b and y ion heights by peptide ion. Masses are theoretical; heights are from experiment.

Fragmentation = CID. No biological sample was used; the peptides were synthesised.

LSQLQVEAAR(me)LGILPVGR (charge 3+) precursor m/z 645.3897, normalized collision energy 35
329.18 (7%) "b3" | 428.26 (9%) "y4" | 442.27 (17%) "b4" | 497.83 (8%) "y9^2" | 533.35 (8%) "y10^2" |
541.35 (6%) "y5" | 555.82 (10%) "b10^2" | 568.87 (17%) "y11^2" | 570.32 (7%) "b5" | 612.36 (5%) "b11^2" |
633.39 (26%) "y12^2" | 654.43 (2%) "y6" | 669.39 (3%) "b6" | 682.92 (29%) "y13^2" | 697.41 (5%) "b13^2" |
711.45 (5%) "y7" | 746.95 (85%) "y14^2" | 753.95 (6%) "b14^2" | 798.44 (2%) "b7" | 803.49 (100%) "y15^2" |
824.54 (4%) "y8" | 867.52 (32%) "y16^2" | 869.47 (2%) "b8" | 911.04 (18%) "y17^2" | 940.51 (1%) "b9"

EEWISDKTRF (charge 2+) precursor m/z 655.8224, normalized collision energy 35
259.09 (7%) "b2" | 322.19 (5%) "y2" | 377.20 (4%) "y6^2" | 423.24 (15%) "y3" | 433.74 (8%) "y7^2" |
445.17 (21%) "b3" | 526.78 (100%) "y8^2" | 551.33 (51%) "y4" | 558.26 (6%) "b4" | 573.28 (39%) "b9^2" |
591.30 (18%) "y9^2" | 666.36 (13%) "y5" | 753.39 (100%) "y6" | 760.31 (5%) "b6" | 866.47 (35%) "y7" |
888.41 (2%) "b7" | 989.46 (2%) "b8" | 1052.55 (10%) "y8"

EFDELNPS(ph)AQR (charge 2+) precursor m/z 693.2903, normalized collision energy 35
277.12 (1%) "b2" | 303.18 (3%) "y2" | 374.21 (9%) "y3" | 392.15 (2%) "b3" | 433.20 (1%) "y7^2" |
497.72 (1%) "y8^2" | 521.19 (9%) "b4" | 541.21 (15%) "y4" | 555.23 (2%) "y9^2" | 628.77 (1%) "y10^2" |
634.27 (17%) "b5" | 638.27 (100%) "y5" | 748.31 (30%) "b6" | 752.31 (34%) "y6" | 865.39 (11%) "y7" |
994.44 (3%) "y8" | 1109.46 (4%) "y9" | 1211.46 (1%) "b10"

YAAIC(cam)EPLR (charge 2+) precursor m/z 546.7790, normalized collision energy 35
175.12 (1%) "y1" | 235.11 (28%) "b2" | 306.14 (31%) "b3" | 337.67 (5%) "y5^2" | 385.26 (12%) "y3" |
394.21 (3%) "y6^2" | 419.23 (20%) "b4" | 429.73 (22%) "y7^2" | 465.25 (2%) "y8^2" | 514.30 (18%) "y4" |
579.26 (6%) "b5" | 674.33 (100%) "y5" | 708.30 (7%) "b6" | 787.41 (37%) "y6" | 858.45 (70%) "y7" |
918.44 (3%) "b8" | 929.49 (5%) "y8"

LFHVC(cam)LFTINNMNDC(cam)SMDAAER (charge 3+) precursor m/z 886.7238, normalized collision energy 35
304.16 (12%) "y2" | 375.20 (21%) "y3" | 390.17 (3%) "y7^2" | 398.22 (6%) "b3" | 446.24 (26%) "y4" |
459.24 (3%) "b7^2" | 470.19 (6%) "y8^2" | 497.29 (9%) "b4" | 509.76 (9%) "b8^2" | 561.26 (44%) "y5" |
566.30 (9%) "b9^2" | 584.72 (12%) "y10^2" | 623.33 (12%) "b10^2" | 650.24 (15%) "y11^2" | 657.32 (12%) "b5" |
680.35 (59%) "b11^2" | 692.30 (32%) "y6" | 707.26 (24%) "y12^2" | 745.87 (32%) "b12^2" | 764.28 (47%) "y13^2" |
770.40 (21%) "b6" | 779.34 (62%) "y7" | 802.89 (21%) "b13^2" | 820.83 (24%) "y14^2" | 860.40 (32%) "b14^2" |
871.35 (56%) "y15^2" | 917.47 (38%) "b7" | 939.37 (47%) "y8" | 940.42 (26%) "b15^2" | 944.88 (9%) "y16^2" |
983.93 (9%) "b16^2" | 1001.43 (12%) "y17^2" | 1018.52 (29%) "b8" | 1049.45 (18%) "b17^2" | 1054.39 (56%) "y9" |
1081.44 (6%) "y18^2" | 1106.97 (18%) "b18^2" | 1130.98 (3%) "y19^2" | 1131.60 (35%) "b9" | 1142.49 (21%) "b19^2" |
1168.44 (100%) "y10" | 1178.00 (18%) "b20^2" | 1199.51 (6%) "y20^2" | 1242.53 (26%) "b21^2" | 1245.64 (18%) "b10" |
1273.04 (3%) "y21^2" | 1299.48 (15%) "y11" | 1359.69 (12%) "b11" | 1413.52 (9%) "y12" | 1490.73 (9%) "b12" |
1527.56 (12%) "y13"

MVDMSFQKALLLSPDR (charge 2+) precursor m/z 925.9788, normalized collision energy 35
346.14 (5%) "b3" | 387.20 (9%) "y3" | 474.23 (26%) "y4" | 484.22 (3%) "b8^2" | 506.81 (1%) "y9^2" |
519.74 (2%) "b9^2" | 564.22 (2%) "b5" | 570.84 (3%) "y10^2" | 587.31 (19%) "y5" | 632.83 (3%) "b11^2" |
644.37 (3%) "y11^2" | 687.89 (6%) "y12^2" | 689.37 (5%) "b12^2" | 700.40 (21%) "y6" | 711.28 (4%) "b6" |
753.41 (100%) "y13^2" | 781.41 (3%) "b14^2" | 810.92 (23%) "y14^2" | 813.48 (22%) "y7" | 838.92 (4%) "b15^2" |
839.34 (7%) "b7" | 860.46 (8%) "y15^2" | 884.52 (46%) "y8" | 967.44 (3%) "b8" | 1012.61 (25%) "y9" |
1038.47 (13%) "b9" | 1140.67 (17%) "y10" | 1151.56 (14%) "b10" | 1264.64 (12%) "b11" | 1287.74 (15%) "y11" |
1374.77 (15%) "y12" | 1377.73 (20%) "b12" | 1464.76 (8%) "b13" | 1505.81 (3%) "y13" | 1620.84 (4%) "y14" |
1676.84 (8%) "b15"

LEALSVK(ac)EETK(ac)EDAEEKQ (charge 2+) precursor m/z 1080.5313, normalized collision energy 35
314.17 (4%) "b3" | 404.21 (12%) "y3" | 427.26 (10%) "b4" | 514.29 (6%) "b5" | 533.26 (13%) "y4" |
604.29 (19%) "y5" | 613.36 (10%) "b6" | 624.78 (2%) "y10^2" | 719.32 (30%) "y6" | 721.37 (2%) "b12^2" |
774.36 (8%) "y12^2" | 778.89 (4%) "b13^2" | 783.46 (15%) "b7" | 814.41 (5%) "b14^2" | 823.89 (2%) "y13^2" |
848.36 (62%) "y7" | 867.41 (12%) "y14^2" | 878.93 (5%) "b15^2" | 912.50 (16%) "b8" | 923.95 (20%) "y15^2" |
943.45 (4%) "b16^2" | 959.47 (19%) "y16^2" | 1007.50 (36%) "b17^2" | 1018.47 (45%) "y8" | 1023.99 (12%) "y17^2" |
1041.55 (27%) "b9" | 1119.52 (51%) "y9" | 1142.59 (16%) "b10" | 1248.56 (59%) "y10" | 1312.70 (25%) "b11" |
1377.60 (77%) "y11" | 1441.74 (23%) "b12" | 1547.71 (100%) "y12" | 1556.77 (22%) "b13" | 1627.81 (18%) "b14" |
1646.78 (22%) "y13" | 1733.81 (51%) "y14" | 1756.85 (20%) "b15" | 1846.89 (2%) "y15" | 1885.89 (22%) "b16" |
1917.93 (1%) "y16"

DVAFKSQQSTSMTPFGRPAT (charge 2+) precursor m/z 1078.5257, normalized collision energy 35
433.21 (6%) "b4" | 444.26 (3%) "y4" | 501.28 (8%) "y5" | 561.30 (3%) "b5" | 590.29 (2%) "b11^2" |
626.80 (4%) "y12^2" | 648.35 (11%) "y6" | 655.81 (1%) "b12^2" | 690.83 (3%) "y13^2" | 706.33 (1%) "b13^2" |
745.40 (100%) "y7" | 754.86 (2%) "y14^2" | 776.39 (5%) "b7" | 828.39 (8%) "b15^2" | 846.45 (41%) "y8" |
856.90 (5%) "b16^2" | 862.43 (23%) "y16^2" | 904.45 (11%) "b8" | 934.95 (32%) "b17^2" | 935.96 (24%) "y17^2" |
971.48 (23%) "y18^2" | 977.49 (16%) "y9" | 983.48 (2%) "b18^2" | 991.48 (5%) "b9" | 1019.00 (29%) "b19^2" |
1021.01 (44%) "y19^2" | 1064.52 (20%) "y10" | 1092.53 (4%) "b10" | 1165.57 (18%) "y11" | 1179.56 (6%) "b11" |
1252.60 (35%) "y12" | 1310.60 (7%) "b12" | 1380.66 (23%) "y13" | 1411.65 (22%) "b13" | 1508.70 (15%) "b14" |
1595.75 (54%) "y15" | 1655.77 (5%) "b15" | 1712.79 (3%) "b16" | 1723.84 (8%) "y16" | 1870.91 (1%) "y17"

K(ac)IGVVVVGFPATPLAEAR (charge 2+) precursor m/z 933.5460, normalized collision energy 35
284.20 (2%) "b2" | 341.22 (3%) "b3" | 375.20 (2%) "y3" | 440.29 (8%) "b4" | 446.24 (1%) "y4" |
539.36 (12%) "b5" | 559.32 (1%) "y5" | 638.42 (21%) "b6" | 656.37 (19%) "y6" | 737.49 (27%) "b7" |
757.42 (5%) "y7" | 791.95 (1%) "y16^2" | 794.51 (12%) "b8" | 828.46 (7%) "y8" | 925.51 (91%) "y9" |
941.58 (14%) "b9" | 1038.63 (1%) "b10" | 1072.58 (31%) "y10" | 1109.67 (2%) "b11" | 1129.60 (100%) "y11" |
1210.72 (10%) "b12" | 1228.67 (45%) "y12" | 1327.74 (34%) "y13" | 1420.86 (1%) "b14" | 1426.81 (22%) "y14" |
1491.89 (2%) "b15" | 1525.87 (1%) "y15" | 1582.90 (5%) "y16" | 1620.94 (2%) "b16" | 1691.97 (1%) "b17"

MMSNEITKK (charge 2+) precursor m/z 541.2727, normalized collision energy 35
263.09 (12%) "b2" | 275.21 (3%) "y2" | 350.12 (4%) "b3" | 376.26 (8%) "y3" | 410.23 (23%) "y7^2" |
464.16 (1%) "b4" | 475.75 (21%) "y8^2" | 489.34 (9%) "y4" | 593.21 (4%) "b5" | 618.38 (5%) "y5" |
706.29 (4%) "b6" | 732.43 (13%) "y6" | 807.34 (3%) "b7" | 819.46 (100%) "y7" | 935.43 (6%) "b8" |
950.50 (20%) "y8"

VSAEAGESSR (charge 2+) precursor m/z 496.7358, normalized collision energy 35
175.12 (9%) "y1" | 187.11 (22%) "b2" | 258.14 (9%) "b3" | 262.15 (7%) "y2" | 268.13 (4%) "y5^2" |
349.18 (20%) "y3" | 368.17 (7%) "y7^2" | 387.19 (31%) "b4" | 403.69 (38%) "y8^2" | 447.20 (16%) "y9^2" |
458.22 (44%) "b5" | 478.23 (91%) "y4" | 515.25 (13%) "b6" | 535.25 (100%) "y5" | 606.28 (80%) "y6" |
644.29 (29%) "b7" | 731.32 (4%) "b8" | 735.33 (33%) "y7" | 806.36 (67%) "y8" | 818.35 (4%) "b9" |
893.40 (16%) "y9"